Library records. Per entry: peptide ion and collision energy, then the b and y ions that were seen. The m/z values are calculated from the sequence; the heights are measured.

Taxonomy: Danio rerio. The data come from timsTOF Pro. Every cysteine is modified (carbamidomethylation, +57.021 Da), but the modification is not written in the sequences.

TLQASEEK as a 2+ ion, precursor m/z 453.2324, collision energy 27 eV
215.1390 226 b2
276.1554 302 y2
343.1976 245 b3
405.1980 182 y3
492.2300 320 y4
563.2672 659 y5
691.3257 999 y6
804.4098 251 y7

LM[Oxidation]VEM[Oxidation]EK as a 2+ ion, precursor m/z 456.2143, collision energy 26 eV
261.1267 338 b2
276.1554 661 y2
360.1952 389 b3
423.1908 720 y3
489.2378 492 b4
552.2334 617 y4
651.3018 485 y5
765.3157 455 b6
798.3372 999 y6

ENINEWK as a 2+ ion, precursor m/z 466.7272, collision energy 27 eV
244.0928 397 b2
333.1921 531 y2
357.1768 355 b3
462.2347 251 y3
471.2198 180 b4
576.2776 999 y4
600.2624 105 b5
689.3617 292 y5
803.4046 71 y6

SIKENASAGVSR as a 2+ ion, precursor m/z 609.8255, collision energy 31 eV
262.1510 543 y2
361.2194 475 y3
418.2408 854 y4
458.2609 524 b4
489.2780 378 y5
572.3038 398 b5
576.3100 805 y6
643.3409 330 b6
647.3471 757 y7
730.3730 87 b7
761.3900 699 y8
801.4101 456 b8
890.4326 999 y9
1018.5276 301 y10

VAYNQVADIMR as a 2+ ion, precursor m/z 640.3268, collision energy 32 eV
306.1594 248 y2
334.1761 81 b3
419.2435 422 y3
448.2191 164 b4
534.2704 250 y4
576.2776 231 b5
605.3076 999 y5
675.3461 122 b6
704.3760 972 y6
746.3832 18 b7
832.4346 551 y7
861.4101 50 b8
946.4775 544 y8
974.4942 42 b9
1109.5408 111 y9
1180.5779 77 y10

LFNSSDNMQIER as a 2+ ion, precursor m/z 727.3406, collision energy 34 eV
304.1616 500 y2
375.2027 636 b3
417.2456 568 y3
462.2347 818 b4
545.3042 999 y4
676.3447 250 y5
778.3366 522 b7
790.3876 454 y6
905.4146 250 y7
909.3771 204 b8
992.4466 477 y8
1079.4786 568 y9
1193.5215 818 y10

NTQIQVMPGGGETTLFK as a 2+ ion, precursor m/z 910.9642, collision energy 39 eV
294.1812 188 y2
344.1565 555 b3
407.2653 410 y3
457.2405 999 b4
508.3130 98 y4
585.2991 363 b5
609.3607 230 y5
684.3675 184 b6
738.4033 196 y6
815.4080 128 b7
852.4462 51 y8
909.4677 85 y9
912.4608 265 b8
1006.5204 94 y10
1137.5609 98 y11
1364.6879 154 y13

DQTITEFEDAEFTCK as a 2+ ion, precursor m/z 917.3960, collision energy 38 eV
244.0928 876 b2
307.1435 799 y2
345.1405 999 b3
408.1911 369 y3
458.2245 538 b4
555.2595 307 y4
559.2722 353 b5
684.3021 415 y5
688.3148 369 b6
755.3392 430 y6
835.3832 538 b7
870.3662 384 y7
999.4088 415 y8
1146.4772 384 y9
1275.5198 277 y10
1279.5325 138 b11
1376.5675 584 y11
1590.6992 307 y13

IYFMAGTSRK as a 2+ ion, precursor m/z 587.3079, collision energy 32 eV
277.1547 451 b2
424.2231 100 b3
491.2936 208 y4
548.3151 643 y5
619.3522 999 y6
626.3007 120 b5
750.3927 368 y7
897.4611 272 y8
1060.5244 36 y9